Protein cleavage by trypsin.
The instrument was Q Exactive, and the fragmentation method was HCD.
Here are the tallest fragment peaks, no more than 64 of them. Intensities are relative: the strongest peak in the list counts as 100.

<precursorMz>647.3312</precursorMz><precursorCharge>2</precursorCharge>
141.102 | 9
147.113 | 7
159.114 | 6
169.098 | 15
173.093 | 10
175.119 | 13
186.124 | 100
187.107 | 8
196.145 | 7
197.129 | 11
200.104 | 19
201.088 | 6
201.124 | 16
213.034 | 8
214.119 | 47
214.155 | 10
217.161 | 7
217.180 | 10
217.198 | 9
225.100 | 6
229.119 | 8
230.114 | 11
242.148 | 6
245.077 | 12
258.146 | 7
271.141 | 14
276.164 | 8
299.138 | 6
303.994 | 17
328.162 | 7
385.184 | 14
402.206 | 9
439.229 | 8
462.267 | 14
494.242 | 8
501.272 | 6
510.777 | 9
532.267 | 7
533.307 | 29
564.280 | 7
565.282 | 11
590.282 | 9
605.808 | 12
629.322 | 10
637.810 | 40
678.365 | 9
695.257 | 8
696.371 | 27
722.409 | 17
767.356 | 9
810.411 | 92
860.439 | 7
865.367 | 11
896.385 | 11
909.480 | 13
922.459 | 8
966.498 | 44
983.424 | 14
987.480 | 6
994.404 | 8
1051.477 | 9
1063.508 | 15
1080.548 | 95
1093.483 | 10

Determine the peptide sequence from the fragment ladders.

Taking the precursor at m/z 647.3312 with its charge of 2+, we get a neutral mass of 1292.648 Da.

y ions read from the C-terminal end; the starting point is water plus a proton (19.018):
y1 175.119: +156.101 = R
y2 276.164: +101.045 = T
y4 462.267: +186.103 = maybe S + V; order not shown
y5 533.307: +71.040 = A
y6 696.371: +163.064 = Y
y7 810.411: +114.040 = N
y8 909.480: +99.069 = V
y9 966.498: +57.018 = G
y10 1080.548: +114.050 = N
Gap between the last y ion and the whole peptide (MH+): 213.11 = maybe G + R, or N + V; order not shown

With a proton (1.007) as the starting point, the b ladder from the N-terminus reads:
b2 214.119: +213.112 = maybe G + R, or N + V; order not shown
b3 328.162: +114.043 = N
b4 385.184: +57.022 = G

Together the steps give {213.112}NGVNYA{186.103}TR, with each open stretch written as its mass.

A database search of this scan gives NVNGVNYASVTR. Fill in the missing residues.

- NV: calculated 213.111, observed 213.112
- SV: calculated 186.100, observed 186.103
Calculated mass 1292.647 Da; observed 1292.648 Da.

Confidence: near certain
Explained peaks: [(159.114, "int. SV-CO"), (169.098, "int. SV-H2O"), (175.119, "y1"), (186.124, "a2"), (187.107, "int. SV"), (201.124, "int. VT"), (214.119, "b2"), (258.146, "int. ASV"), (271.141, "int. VNG"), (276.164, "y2"), (328.162, "b3"), (385.184, "b4"), (462.267, "y4"), (532.267, "y10-NH3²⁺"), (533.307, "y5"), (678.365, "y6-H2O"), (696.371, "y6"), (810.411, "y7"), (909.480, "y8"), (966.498, "y9"), (1063.508, "y10-NH3"), (1080.548, "y10")]